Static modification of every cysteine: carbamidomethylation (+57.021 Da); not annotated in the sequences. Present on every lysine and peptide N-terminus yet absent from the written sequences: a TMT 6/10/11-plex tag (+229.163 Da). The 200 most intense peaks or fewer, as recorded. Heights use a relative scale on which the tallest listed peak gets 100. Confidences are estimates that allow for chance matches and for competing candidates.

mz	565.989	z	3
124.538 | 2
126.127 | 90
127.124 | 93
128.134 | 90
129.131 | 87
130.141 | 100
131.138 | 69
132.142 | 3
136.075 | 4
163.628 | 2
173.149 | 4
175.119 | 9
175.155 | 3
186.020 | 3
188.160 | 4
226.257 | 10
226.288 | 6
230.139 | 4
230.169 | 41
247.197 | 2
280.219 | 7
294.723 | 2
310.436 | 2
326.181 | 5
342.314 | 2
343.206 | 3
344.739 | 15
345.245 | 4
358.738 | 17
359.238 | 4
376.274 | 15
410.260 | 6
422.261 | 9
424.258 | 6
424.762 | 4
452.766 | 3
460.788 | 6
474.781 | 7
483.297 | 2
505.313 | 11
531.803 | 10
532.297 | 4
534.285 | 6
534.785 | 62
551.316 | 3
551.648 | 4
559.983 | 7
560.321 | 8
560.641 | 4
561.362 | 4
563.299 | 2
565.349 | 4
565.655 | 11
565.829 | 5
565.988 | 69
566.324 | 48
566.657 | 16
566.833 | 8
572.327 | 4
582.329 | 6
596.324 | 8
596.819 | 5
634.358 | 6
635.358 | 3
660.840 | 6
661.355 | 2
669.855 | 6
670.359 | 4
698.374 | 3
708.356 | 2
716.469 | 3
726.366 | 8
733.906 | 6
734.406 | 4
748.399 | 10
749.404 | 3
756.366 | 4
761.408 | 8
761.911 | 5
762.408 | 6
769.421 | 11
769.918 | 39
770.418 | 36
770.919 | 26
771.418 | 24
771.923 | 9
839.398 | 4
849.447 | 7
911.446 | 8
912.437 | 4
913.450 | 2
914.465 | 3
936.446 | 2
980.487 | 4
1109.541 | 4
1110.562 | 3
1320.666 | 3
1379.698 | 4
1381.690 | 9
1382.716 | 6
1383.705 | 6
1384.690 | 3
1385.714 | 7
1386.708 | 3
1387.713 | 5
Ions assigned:
- 376.274: y1
- 505.313: y2
- 634.358: y3
- 748.399: y4
- 849.447: y5
- 980.487: y6
- 1109.541: y7
- 716.469: b2
- 358.738: b2++
- 424.258: b3++
- 474.781: b4++
- 531.803: b5++
- 596.324: b6++
- 660.840: b7++
- 559.983: precursor-H2O+++
- 565.988: precursor+++
- 230.169: whole tag
- 126.127: reporter
- 127.124: reporter
- 128.134: reporter
- 129.131: reporter
- 130.141: reporter
- 131.138: reporter
- 132.142: reporter isotope
- 359.238: b2++ isotope
- 424.762: b3++ isotope
- 560.321: precursor-H2O+++ isotope
- 566.324: precursor+++ isotope
- 566.657: precursor+++ 2nd isotope
- 635.358: y3 isotope
- 749.404: y4 isotope
Rank 1: KEMTNEEK
Conf.: 0.99
Calculated mass: 1694.9482 Da
Share of listed intensity explained: 61%
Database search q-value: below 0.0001
Protein match: DNA topoisomerase 1 (TOP1, P11387)
Organism: Homo sapiens
Residues whose order the peaks leave open: none

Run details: Source organism: Homo sapiens. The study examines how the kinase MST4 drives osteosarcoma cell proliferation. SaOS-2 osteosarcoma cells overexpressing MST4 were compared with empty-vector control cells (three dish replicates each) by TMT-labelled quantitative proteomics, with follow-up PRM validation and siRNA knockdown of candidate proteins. The proteins underwent trypsin digestion. The instrument was Orbitrap Fusion, and the fragmentation method was HCD.